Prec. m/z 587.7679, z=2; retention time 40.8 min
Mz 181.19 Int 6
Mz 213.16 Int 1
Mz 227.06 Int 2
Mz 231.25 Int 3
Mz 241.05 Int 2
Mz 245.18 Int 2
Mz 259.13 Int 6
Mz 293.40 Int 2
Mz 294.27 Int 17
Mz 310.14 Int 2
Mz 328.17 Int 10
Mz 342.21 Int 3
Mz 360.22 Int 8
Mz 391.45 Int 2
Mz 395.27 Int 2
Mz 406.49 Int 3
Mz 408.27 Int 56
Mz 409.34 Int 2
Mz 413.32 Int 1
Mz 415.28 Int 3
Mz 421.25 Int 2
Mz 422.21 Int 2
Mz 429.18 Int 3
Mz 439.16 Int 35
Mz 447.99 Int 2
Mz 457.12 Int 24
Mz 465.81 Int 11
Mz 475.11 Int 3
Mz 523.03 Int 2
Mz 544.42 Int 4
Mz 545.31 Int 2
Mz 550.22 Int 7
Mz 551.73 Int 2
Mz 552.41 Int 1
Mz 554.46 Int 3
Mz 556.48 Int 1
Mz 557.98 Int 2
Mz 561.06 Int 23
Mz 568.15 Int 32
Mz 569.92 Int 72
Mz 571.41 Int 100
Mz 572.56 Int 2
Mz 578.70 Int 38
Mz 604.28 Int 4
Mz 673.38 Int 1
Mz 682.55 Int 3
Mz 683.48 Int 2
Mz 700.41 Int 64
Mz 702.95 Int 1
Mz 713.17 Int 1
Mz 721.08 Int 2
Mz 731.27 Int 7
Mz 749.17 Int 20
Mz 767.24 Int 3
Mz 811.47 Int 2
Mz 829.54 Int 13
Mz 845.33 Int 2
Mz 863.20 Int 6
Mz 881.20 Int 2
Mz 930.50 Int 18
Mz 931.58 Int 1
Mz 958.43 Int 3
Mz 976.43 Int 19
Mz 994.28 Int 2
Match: EDTEEYNLR[Label:13C(6)] [99%]
Share of listed intensity explained: 61%; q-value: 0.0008
Ion assignments: 571.41 -> y4; 700.41 -> y5; 408.27 -> y3; 578.70 -> parent-18^2+; 457.12 -> b4-18; 749.17 -> b6-18; 976.43 -> b8-18; 930.50 -> y7; 294.27 -> y2; 829.54 -> y6; 465.81 -> y7^2+; 328.17 -> b3-18; 181.19 -> y1; 604.28 -> b5; 682.55 -> y5-18; 767.24 -> b6; 415.28 -> y6^2+; 475.11 -> b4; 811.47 -> y6-18; 409.34 -> y3 isotope; 572.56 -> y4 isotope; 931.58 -> y7 isotope

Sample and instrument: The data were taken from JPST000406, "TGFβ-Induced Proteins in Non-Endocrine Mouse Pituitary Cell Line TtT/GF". Biological source: Mus musculus. Sample details: strain: TtT/GF; material: cultured cells; silac mix: vehicle (light) and TGFβ (heavy); fraction: fraction 1. Proteins were cut into peptides with trypsin. Recorded on LTQ Orbitrap. Low-resolution MS/MS; allow 0.5 m/z on fragment masses.